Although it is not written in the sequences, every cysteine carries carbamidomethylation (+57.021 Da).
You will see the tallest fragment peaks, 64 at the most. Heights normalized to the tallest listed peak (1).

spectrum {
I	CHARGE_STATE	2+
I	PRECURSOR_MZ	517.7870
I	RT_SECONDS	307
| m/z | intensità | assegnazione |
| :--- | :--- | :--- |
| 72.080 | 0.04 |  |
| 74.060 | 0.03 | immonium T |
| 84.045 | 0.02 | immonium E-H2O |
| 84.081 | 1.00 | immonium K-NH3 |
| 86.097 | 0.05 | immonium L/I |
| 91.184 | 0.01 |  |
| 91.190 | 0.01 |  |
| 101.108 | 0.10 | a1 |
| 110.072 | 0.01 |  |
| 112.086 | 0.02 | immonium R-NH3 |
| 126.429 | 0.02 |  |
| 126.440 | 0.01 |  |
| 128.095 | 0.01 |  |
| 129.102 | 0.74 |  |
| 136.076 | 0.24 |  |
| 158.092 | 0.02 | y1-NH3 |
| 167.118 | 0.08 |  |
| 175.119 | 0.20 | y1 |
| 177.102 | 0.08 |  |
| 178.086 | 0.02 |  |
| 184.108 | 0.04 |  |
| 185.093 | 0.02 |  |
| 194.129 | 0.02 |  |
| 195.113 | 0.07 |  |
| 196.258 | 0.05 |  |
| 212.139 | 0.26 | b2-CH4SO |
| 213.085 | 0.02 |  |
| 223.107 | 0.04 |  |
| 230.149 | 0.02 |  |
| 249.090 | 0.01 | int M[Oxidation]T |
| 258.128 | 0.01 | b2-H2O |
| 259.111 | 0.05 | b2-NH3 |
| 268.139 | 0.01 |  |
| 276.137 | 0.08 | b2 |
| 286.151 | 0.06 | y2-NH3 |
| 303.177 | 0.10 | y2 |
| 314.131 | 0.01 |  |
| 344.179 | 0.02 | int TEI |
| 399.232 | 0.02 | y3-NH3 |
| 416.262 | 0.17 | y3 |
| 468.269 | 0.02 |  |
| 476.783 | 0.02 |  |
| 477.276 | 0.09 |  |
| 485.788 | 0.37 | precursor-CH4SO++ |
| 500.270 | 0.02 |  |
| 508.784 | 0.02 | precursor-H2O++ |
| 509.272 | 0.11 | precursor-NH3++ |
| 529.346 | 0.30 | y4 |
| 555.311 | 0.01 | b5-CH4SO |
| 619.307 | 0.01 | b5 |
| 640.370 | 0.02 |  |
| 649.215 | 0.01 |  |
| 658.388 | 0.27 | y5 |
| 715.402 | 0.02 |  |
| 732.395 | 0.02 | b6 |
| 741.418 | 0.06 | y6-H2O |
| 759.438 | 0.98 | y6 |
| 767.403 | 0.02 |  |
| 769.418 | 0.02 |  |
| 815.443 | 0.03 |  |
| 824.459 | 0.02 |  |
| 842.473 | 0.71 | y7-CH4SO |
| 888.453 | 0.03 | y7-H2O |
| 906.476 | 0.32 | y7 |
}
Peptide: KM[Oxidation]TEIIQR
Confidence: 99%
Modified residues: oxidation on M2
Precursor error: +0.4 ppm
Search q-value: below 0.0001
Source protein: Small ribosomal subunit protein eS1 (RPS1, A0A8S8ZXF1)

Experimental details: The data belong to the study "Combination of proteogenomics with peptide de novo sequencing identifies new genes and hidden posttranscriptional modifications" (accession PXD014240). Species of origin: Sordaria macrospora. Experimental condition: strain: R19027 (wild type); genotype: wild type; genome: PRJNA391581; material: mycelium; time: 7 days; medium: BMM liquid medium; method: trypsin digestion, pH 8. Proteins were proteolysed with trypsin.